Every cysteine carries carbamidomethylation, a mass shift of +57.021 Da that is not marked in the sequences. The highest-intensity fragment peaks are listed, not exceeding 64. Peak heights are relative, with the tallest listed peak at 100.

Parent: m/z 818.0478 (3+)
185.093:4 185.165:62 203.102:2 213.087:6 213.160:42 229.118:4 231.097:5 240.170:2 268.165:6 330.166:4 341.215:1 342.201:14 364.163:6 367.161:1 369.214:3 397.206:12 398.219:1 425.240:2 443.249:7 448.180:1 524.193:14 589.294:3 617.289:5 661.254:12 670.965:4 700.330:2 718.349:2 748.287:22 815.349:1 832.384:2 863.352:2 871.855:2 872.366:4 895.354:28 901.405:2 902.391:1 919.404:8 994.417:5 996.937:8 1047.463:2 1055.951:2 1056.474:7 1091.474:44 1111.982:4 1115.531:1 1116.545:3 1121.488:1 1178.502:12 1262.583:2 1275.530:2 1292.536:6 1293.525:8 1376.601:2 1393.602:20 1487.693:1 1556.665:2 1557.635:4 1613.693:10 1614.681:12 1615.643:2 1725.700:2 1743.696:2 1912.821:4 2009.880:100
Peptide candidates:
1. IVETPGLEGYTNSPVFSHCGCK (prob. 0.99)
Modifications: only the fixed ones; Elemental formula: C106H162N28O35S2; Monoisotopic mass: 2451.1199 Da; Bond coverage: 17 of 21; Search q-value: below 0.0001; Source protein: Dipeptidyl-peptidase V (SMACR_04565, A0A8S9A5Q7); Species: Sordaria macrospora; Order not shown by the fragments: I1-V2, G6-L7, G20-K22
Fragment assignments: 185.093: SP internal, 185.165: a2, 203.102: ET-CO internal, 213.087: ET-H2O internal, 213.160: b2, 229.118: VE internal, 231.097: ET internal, 268.165: PGL internal, 330.166: VET internal, 342.201: b3, 364.163: y3, 369.214: TPGL internal, 397.206: PGLE internal, 425.240: b4-H2O, 443.249: b4, 448.180: y7^2, 524.193: y4, 617.289: PGLEGY internal, 661.254: y5, 748.287: y6, 863.352: y15-NH3^2, 871.855: y15^2, 895.354: y7, 919.404: y16-H2O^2, 994.417: y8, 996.937: y18-NH3^2, 1047.463: y19-NH3^2, 1055.951: y19^2, 1091.474: y9, 1111.982: y20-NH3^2, 1178.502: y10, 1275.530: y11-NH3, 1292.536: y11, 1393.602: y12, 1556.665: y13, 1613.693: y14, 1725.700: y15-NH3, 1912.821: y17, 2009.880: y18

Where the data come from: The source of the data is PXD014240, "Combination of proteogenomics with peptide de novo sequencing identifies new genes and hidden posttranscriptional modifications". Origin (species): Sordaria macrospora. Recorded for this sample: strain: R19027 (wild type); genotype: wild type; genome: PRJNA391581; material: mycelium; time: 7 days; medium: BMM liquid medium; method: trypsin digestion, pH 8. For digestion, trypsin was used.